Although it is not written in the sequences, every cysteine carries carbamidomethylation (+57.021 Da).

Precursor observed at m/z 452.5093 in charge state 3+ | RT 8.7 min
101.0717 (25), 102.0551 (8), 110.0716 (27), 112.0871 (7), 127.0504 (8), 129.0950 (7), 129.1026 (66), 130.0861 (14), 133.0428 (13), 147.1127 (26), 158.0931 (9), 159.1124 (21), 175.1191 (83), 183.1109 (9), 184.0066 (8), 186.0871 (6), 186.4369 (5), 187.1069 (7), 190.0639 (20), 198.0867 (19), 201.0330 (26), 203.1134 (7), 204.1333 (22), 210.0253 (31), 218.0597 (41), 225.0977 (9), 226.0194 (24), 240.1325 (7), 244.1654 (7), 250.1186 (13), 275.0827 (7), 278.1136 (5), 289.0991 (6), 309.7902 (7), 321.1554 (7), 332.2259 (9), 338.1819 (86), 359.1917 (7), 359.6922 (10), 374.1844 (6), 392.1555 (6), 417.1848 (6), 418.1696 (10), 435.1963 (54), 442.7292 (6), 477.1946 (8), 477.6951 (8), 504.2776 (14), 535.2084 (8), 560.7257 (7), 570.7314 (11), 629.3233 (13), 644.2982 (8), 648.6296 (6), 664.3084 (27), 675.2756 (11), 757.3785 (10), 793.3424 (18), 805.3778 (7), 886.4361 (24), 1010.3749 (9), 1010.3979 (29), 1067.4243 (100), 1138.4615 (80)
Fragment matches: 147.1127 y1, 204.1333 y2, 332.2259 y3, 504.2776 y5, 664.3084 y6, 477.1946 y8 2+, 1010.3979 y9, 1067.4243 y10, 1138.4615 y11, 218.0597 b2, 289.0991 b3, 129.1026 y1-H2O, 130.0861 y1-NH3, 187.1069 y2-NH3, 560.7257 y11-H2O 2+, 190.0639 a2, 186.0871 int. AGG, 275.0827 int. GGC, 102.0551 imm. E, 133.0428 imm. C(cam), 477.6951 y8 2+ 13C
Proposed peptide: GCAGGCECGDKGK
Estimated confidence: near certain, 99%
Other contenders: none close
Modified residues: only the fixed ones | Chemical formula: C49H82N18O21S3 | Calculated monoisotopic mass: 1354.5064 Da | Error: -0.2 ppm | Share of listed intensity explained: 43% | Neutral mass: 1354.506 Da | Residues whose order the peaks leave open: G1-C2, C6-E7, G9-D10

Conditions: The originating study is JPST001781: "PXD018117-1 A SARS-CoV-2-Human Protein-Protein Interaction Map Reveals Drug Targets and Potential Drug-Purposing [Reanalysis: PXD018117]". Proteins were subjected to digestion with trypsin. MS used: Q Exactive Plus.